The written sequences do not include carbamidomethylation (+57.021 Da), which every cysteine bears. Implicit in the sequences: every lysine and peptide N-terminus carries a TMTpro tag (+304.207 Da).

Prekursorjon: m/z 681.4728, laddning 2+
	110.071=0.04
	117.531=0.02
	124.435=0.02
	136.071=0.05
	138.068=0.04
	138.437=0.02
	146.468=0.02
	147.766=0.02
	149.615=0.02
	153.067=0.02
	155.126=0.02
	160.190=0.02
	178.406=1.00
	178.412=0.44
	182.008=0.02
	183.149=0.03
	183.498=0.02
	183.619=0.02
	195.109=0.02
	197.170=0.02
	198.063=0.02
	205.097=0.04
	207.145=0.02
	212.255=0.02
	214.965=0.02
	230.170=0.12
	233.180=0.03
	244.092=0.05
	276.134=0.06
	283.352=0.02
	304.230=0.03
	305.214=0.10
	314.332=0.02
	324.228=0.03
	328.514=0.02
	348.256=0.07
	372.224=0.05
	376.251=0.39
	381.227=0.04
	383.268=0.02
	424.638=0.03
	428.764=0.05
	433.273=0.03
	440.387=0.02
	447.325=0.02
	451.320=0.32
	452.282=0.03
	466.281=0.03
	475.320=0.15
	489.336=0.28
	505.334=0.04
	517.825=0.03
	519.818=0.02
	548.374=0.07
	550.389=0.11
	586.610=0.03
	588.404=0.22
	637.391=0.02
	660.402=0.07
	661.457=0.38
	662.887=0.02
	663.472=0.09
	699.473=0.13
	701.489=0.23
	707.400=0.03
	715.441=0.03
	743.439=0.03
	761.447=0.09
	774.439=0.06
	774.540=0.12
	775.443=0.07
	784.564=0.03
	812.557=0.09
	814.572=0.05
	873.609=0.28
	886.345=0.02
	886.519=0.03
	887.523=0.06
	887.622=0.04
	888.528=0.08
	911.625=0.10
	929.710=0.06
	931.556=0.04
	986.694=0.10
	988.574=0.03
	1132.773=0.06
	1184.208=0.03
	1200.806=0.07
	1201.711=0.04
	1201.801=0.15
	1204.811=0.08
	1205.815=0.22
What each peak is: [(451.320, "y1"), (550.389, "y2"), (663.472, "y3"), (873.609, "y5"), (986.694, "y6"), (376.251, "b1"), (489.336, "b2"), (699.473, "b4"), (812.557, "b5"), (911.625, "b6"), (348.256, "a1"), (784.564, "a5"), (324.228, "int. LPI"), (305.214, "tag ion")]
Likeliest peptide: ALPIIVK (likely, 80%)
Measured neutral mass: 1360.931 Da

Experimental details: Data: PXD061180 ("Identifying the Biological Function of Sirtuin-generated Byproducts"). Source organism: Homo sapiens. Sample details: strain: HCT116; material: cell lysate; extract: soluble fraction after 48-58 °C heat gradient; multiplexed treatments: water control, O-acetyl-ADP-ribose, ADP-ribose, nicotinamide, NAD, AMP (1 mM each). Digestion enzyme: trypsin. The mass spectrometer used was Orbitrap Fusion Lumos, with HCD as the fragmentation method.